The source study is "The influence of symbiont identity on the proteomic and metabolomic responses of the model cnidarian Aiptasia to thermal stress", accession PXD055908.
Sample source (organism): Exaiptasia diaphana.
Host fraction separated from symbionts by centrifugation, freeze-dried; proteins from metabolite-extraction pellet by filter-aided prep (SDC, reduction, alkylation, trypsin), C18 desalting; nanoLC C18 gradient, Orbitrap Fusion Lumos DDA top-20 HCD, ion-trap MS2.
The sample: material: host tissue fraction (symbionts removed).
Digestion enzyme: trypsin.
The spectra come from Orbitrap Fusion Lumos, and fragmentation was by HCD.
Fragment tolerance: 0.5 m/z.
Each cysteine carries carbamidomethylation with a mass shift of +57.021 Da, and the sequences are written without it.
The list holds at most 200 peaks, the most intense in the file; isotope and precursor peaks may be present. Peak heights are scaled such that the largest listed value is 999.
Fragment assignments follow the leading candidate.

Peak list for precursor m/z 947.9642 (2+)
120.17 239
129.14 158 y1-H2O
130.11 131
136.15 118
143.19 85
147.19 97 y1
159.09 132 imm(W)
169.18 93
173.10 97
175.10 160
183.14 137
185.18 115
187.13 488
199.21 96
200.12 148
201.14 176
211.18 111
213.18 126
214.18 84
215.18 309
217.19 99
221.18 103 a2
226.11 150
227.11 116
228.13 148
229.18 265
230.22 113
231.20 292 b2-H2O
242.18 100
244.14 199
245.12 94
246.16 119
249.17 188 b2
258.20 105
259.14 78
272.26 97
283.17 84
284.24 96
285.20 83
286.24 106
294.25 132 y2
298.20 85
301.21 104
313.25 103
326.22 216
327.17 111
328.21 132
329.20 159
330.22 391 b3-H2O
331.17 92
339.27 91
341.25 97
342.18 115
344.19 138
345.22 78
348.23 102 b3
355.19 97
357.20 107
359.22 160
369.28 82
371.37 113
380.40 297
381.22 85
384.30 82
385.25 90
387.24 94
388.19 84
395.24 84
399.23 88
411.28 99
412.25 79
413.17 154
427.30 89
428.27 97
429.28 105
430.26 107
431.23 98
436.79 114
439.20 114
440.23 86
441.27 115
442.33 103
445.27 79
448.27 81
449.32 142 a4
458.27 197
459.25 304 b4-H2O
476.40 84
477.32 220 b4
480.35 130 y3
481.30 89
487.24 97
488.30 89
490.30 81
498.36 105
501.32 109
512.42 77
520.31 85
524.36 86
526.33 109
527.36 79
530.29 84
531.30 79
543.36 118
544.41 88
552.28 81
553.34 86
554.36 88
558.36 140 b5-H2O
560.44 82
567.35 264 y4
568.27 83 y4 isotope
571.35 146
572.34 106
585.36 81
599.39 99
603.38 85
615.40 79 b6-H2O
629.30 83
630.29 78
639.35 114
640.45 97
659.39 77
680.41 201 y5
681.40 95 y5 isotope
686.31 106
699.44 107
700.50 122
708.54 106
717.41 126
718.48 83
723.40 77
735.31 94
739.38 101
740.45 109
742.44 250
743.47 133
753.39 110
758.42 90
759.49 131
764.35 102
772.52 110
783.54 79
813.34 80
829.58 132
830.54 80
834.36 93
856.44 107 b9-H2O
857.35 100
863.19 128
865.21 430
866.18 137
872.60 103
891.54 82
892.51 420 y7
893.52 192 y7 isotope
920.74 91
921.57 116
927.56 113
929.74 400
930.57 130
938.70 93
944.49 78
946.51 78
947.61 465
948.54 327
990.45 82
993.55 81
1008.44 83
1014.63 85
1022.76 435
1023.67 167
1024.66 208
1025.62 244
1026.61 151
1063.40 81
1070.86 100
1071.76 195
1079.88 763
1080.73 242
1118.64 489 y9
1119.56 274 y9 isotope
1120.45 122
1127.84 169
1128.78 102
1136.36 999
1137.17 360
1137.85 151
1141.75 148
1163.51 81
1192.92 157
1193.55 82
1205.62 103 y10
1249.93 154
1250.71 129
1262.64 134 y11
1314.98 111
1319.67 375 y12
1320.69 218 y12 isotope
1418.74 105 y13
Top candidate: FTVEVGGSPEPDISWFK - very high, 99%
Error: -0.5 ppm
Intensity explained: 20%
Bonds covered: 13 of 16
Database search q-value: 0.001
Source protein: non-specific serine/threonine protein kinase (A0A913YCT5)
Location: 2928-2944
Protein's organism: Exaiptasia diaphana
Observed mass: 1893.914 Da
Order not fixed by the main ion series: F1-T2, P9-E10, P11-D12